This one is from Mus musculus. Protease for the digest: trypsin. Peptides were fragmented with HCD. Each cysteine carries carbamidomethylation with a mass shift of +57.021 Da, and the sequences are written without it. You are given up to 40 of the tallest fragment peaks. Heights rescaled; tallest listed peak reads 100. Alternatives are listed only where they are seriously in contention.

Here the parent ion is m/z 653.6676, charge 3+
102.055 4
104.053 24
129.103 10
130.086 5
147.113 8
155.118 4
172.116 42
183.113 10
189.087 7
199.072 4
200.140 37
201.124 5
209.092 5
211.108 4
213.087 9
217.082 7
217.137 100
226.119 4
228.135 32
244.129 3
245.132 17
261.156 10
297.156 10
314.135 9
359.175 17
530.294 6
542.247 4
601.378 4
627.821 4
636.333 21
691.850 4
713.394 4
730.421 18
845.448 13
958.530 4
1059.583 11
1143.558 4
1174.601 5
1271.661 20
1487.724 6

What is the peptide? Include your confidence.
{"MINLSEPDTIDERAINK": "almost certain, 99%"}

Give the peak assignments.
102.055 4 imm. E
104.053 24 imm. M
129.103 10 y1-H2O
130.086 5 y1-NH3
147.113 8 y1
155.118 4 ?
172.116 42 ?
183.113 10 int. LS-H2O
189.087 7 int. SE-CO
199.072 4 int. SE-H2O
200.140 37 int. IN-CO
201.124 5 int. LS
209.092 5 ?
211.108 4 ?
213.087 9 int. PD
217.082 7 int. SE
217.137 100 a2
226.119 4 ?
228.135 32 int. IN
244.129 3 y2-NH3
245.132 17 b2
261.156 10 y2
297.156 10 ?
314.135 9 int. SEP
359.175 17 b3
530.294 6 y9^2
542.247 4 int. PDTID
601.378 4 y5
627.821 4 y11-NH3^2
636.333 21 y11^2
691.850 4 y12-H2O^2
713.394 4 y6-NH3
730.421 18 y6
845.448 13 y7
958.530 4 y8
1059.583 11 y9
1143.558 4 ?
1174.601 5 y10
1271.661 20 y11
1487.724 6 y13

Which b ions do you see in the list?
b2 and b3.

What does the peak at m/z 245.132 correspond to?
The peak at m/z 245.132 is b2: the first 2 residues (MI), charge 1+.

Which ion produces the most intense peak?
That's a2 at m/z 217.137, in other words the first 2 residues (MI), charge 1+, minus CO.